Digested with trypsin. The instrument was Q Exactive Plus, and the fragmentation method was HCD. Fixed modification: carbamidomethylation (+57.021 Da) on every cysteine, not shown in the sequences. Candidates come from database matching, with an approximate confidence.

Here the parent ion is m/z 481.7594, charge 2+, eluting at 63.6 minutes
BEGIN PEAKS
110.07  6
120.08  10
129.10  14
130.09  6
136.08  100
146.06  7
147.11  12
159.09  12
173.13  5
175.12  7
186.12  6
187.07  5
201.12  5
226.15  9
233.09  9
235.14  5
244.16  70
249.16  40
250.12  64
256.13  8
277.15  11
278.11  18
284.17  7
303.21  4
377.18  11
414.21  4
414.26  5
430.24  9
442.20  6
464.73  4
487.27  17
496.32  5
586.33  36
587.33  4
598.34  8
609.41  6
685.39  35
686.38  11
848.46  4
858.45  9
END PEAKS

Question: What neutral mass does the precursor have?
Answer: 961.504 Da, found by subtracting 1.00728 from the m/z and multiplying the difference by 2.

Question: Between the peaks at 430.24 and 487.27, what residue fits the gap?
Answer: The residue mass of glycine (G) is 57.02, which matches the gap of 57.03.

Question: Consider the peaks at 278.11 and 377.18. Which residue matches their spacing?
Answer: The gap amounts to 99.07; the matching residue is valine (V) at residue mass 99.07.

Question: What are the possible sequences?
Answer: NYVVGWPK (99%)

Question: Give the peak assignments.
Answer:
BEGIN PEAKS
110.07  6 [unknown]
120.08  10 [unknown]
129.10  14 [y1-H2O+]
130.09  6 [y1-NH3+]
136.08  100 [immonium Y]
146.06  7 [unknown]
147.11  12 [y1+]
159.09  12 [immonium W]
173.13  5 [unknown]
175.12  7 [unknown]
186.12  6 [unknown]
187.07  5 [unknown]
201.12  5 [unknown]
226.15  9 [y2-H2O+]
233.09  9 [unknown]
235.14  5 [unknown]
244.16  70 [y2+]
249.16  40 [unknown]
250.12  64 [a2+]
256.13  8 [unknown]
277.15  11 [unknown]
278.11  18 [b2+]
284.17  7 [unknown]
303.21  4 [unknown]
377.18  11 [b3+]
414.21  4 [unknown]
414.26  5 [unknown]
430.24  9 [y3+]
442.20  6 [unknown]
464.73  4 [unknown]
487.27  17 [y4+]
496.32  5 [unknown]
586.33  36 [y5+]
587.33  4 [unknown]
598.34  8 [unknown]
609.41  6 [unknown]
685.39  35 [unknown]
686.38  11 [unknown]
848.46  4 [y7+]
858.45  9 [unknown]
END PEAKS